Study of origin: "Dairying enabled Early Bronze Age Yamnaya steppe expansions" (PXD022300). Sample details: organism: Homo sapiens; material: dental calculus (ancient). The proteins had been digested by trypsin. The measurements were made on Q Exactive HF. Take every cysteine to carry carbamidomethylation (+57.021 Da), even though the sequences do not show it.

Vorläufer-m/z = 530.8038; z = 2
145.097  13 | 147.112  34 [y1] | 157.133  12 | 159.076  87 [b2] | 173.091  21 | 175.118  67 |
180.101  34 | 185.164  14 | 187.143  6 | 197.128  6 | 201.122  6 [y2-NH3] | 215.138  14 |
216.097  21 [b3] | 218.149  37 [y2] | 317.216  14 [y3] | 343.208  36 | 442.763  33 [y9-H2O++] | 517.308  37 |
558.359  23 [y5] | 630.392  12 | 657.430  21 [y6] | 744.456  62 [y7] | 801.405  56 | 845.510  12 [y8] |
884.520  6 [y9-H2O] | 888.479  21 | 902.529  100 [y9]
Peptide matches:
- SAGTSVQLVAK (high)
Mods: none | Chemical formula: C45H81N13O16 | Mass error: +0.6 ppm | Explained intensity: 57% | Bond coverage: 8 of 10 | Neutral mass: 1059.593 Da